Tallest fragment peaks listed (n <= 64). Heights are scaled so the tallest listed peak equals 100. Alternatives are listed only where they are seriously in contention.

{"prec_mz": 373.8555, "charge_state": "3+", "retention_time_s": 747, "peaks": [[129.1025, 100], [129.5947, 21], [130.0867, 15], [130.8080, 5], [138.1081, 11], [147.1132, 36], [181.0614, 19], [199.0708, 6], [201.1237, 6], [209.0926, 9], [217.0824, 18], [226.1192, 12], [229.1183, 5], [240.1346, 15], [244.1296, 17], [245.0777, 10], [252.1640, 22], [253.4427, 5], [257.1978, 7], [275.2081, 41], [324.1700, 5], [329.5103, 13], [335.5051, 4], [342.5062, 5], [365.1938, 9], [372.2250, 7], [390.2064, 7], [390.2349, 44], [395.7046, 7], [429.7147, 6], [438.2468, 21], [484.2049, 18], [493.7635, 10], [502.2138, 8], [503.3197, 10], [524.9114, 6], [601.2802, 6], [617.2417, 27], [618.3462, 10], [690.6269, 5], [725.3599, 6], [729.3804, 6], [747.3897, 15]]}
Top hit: DEKEDIDKK
Estimated confidence: very high, 99%
PTMs: none | Theoretical neutral mass: 1118.5455 Da | Precursor mass error: -0.8 ppm | Matched intensity: 78% | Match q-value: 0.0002 | Species: Trichoplusia ni | Observed mass: 1118.545 Da
Fragment assignments:
y1-H2O	129.1025
y3	390.2349
y2	275.2081
y1	147.1132
b5	617.2417
y4++	252.1640
y7++	438.2468
y2-NH3++	129.5947
a2	217.0824
b4-H2O	484.2049
internal DK	244.1296
y1-NH3	130.0867
y6	747.3897
y2++	138.1081
y8-H2O++	493.7635
y5	618.3462
y4	503.3197
b2	245.0777
y6-H2O++	365.1938
b4	502.2138
y3-H2O	372.2250
y2-H2O	257.1978
internal DI-CO	201.1237
y6-H2O	729.3804
internal DI	229.1183

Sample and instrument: Derived from Trichoplusia ni. Human UBR4/KCMF1/CALM1 E4 ubiquitin ligase complexes (wild type and deletions of the KCMF1 ZZ-DZB domain, the UBR4 BS2 domain or the UBR4 UBL domain) were purified from insect cells. LC-MS identified insect proteins that copurify with the complexes, looking for proteins lost on domain deletion. Digests with three proteases were used to map the native N-termini of the copurified proteins. Each run is a combined search result covering several complex variants. Sample details: strain: High Five cells; material: purified recombinant human UBR4/KCMF1/CALM1 complex with copurified insect proteins; extract: HisTrap affinity and size-exclusion purification. Proteins were digested with Asp-N. Fragmentation: HCD; instrument: Orbitrap Exploris 480.